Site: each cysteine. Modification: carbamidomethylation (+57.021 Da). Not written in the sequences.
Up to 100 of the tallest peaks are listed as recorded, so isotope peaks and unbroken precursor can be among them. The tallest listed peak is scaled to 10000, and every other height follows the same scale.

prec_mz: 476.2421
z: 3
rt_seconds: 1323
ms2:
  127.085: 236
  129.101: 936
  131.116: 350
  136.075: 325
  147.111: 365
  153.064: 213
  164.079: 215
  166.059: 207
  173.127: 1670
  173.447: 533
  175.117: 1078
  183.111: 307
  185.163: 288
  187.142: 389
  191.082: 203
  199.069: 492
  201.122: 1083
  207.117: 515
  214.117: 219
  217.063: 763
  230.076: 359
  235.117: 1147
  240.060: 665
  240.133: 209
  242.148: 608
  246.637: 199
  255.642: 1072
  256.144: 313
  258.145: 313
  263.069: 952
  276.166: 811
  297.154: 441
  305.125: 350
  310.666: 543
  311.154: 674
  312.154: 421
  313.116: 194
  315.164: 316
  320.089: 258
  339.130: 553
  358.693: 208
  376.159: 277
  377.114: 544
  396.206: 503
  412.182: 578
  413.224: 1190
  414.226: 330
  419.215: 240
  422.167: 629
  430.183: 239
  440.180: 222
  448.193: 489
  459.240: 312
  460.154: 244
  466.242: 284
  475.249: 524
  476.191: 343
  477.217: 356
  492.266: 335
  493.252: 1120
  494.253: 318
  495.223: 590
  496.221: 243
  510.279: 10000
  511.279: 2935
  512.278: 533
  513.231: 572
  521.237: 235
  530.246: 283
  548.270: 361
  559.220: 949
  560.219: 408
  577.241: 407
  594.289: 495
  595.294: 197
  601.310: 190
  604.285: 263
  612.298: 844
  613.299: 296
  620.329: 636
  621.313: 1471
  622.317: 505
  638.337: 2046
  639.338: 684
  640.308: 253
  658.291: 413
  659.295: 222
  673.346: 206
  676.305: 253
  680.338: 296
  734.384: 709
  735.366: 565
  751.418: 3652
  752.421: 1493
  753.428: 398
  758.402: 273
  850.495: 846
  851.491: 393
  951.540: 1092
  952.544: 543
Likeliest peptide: M[+15.9949]DGGVTVLQPHTR
Assignment confidence: almost certain
Cleavages seen: 11 of 12; Residues whose order the peaks leave open: M1-D2
Assigned peaks: 510.279: y4, 751.418: y6, 511.279: y4 13C, 638.337: y5, 173.127: int. VT-CO, 752.421: y6 13C, 621.313: y5-NH3, 413.224: y3, 235.117: int. PH, 493.252: y4-NH3, 951.540: y8, 201.122: int. VT, 175.117: y1, 255.642: y4²⁺, 263.069: b2, 559.220: b6-H2O, 850.495: y7, 612.298: b7-CH4SO, 276.166: y2, 734.384: y6-NH3, 639.338: y5 13C, 311.154: y5-NH3²⁺, 620.329: y5-H2O, 242.148: int. LQ, 412.182: b5-CH4SO, 513.231: b6-CH4SO, 377.114: b4, 310.666: y5-H2O²⁺, 952.544: y8 13C, 512.278: y4 13C2, 207.117: y3²⁺, 622.317: y5-NH3 13C, 396.206: y3-NH3, 199.069: b2-CH4SO, 658.291: b7-H2O, 560.219: b6-H2O 13C, 753.428: y6 13C2, 851.491: y7 13C, 230.076: int. DGG, 492.266: y4-H2O, 414.226: y3 13C, 494.253: y4-NH3 13C, 315.164: int. GGVT, 258.145: int. GVT, 256.144: y4²⁺ 13C, 183.111: int. VT-H2O, 613.299: b7-CH4SO 13C, 320.089: b3, 676.305: b7, 659.295: b7-H2O 13C, 214.117: int. GGV, 240.133: int. GVT-H2O, 246.637: y4-H2O²⁺, 313.116: b4-CH4SO

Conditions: organism=Fusobacterium nucleatum subsp. nucleatum ATCC 23726. Protein cleavage by trypsin. Spectra from Orbitrap Fusion, fragmentation method HCD.